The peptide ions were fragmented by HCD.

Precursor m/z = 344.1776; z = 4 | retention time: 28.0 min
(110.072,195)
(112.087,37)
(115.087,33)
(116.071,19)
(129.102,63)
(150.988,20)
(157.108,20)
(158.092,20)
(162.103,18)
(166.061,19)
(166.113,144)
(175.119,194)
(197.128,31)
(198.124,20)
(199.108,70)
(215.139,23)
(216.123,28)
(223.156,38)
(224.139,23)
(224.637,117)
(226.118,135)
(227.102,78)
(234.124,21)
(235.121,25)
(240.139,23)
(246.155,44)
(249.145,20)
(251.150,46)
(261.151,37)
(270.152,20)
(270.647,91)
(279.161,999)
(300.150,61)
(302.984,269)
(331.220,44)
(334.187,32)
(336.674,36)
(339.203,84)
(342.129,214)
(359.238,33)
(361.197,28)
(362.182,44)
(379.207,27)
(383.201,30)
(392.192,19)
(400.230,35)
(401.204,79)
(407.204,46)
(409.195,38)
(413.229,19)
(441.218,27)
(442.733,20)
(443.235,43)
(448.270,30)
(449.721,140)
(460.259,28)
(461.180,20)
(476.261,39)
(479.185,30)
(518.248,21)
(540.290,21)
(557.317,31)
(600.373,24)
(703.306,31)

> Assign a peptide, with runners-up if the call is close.
PQLHPEDPERR [0.99]

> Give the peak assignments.
110.072 -> immonium H; 112.087 -> immonium R-NH3; 157.108 -> y1-H2O; 158.092 -> y1-NH3; 166.113 -> y2^2; 175.119 -> y1; 198.124 -> a2; 199.108 -> int. PE-CO; 223.156 -> int. LH-CO; 226.118 -> b2; 227.102 -> int. PE; 235.121 -> int. HP; 251.150 -> int. LH; 270.647 -> y4-NH3^2; 279.161 -> y4^2; 300.150 -> y7^3; 331.220 -> y2; 336.674 -> y5^2; 339.203 -> b3; 342.129 -> int. PED; 379.207 -> int. QLH; 383.201 -> int. PER; 392.192 -> y6-H2O^2; 409.195 -> b7^2; 443.235 -> y3-NH3; 449.721 -> y7^2; 460.259 -> y3; 476.261 -> b4; 479.185 -> int. HPED; 518.248 -> y8^2; 540.290 -> y4-NH3; 557.317 -> y4

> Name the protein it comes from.
Large ribosomal subunit protein bL28m (MRPL28, Q13084), residues 174 to 184.

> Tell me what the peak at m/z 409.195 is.
m/z 409.195 is due to b7^2, that is, the first 7 residues (PQLHPED), charge 2+.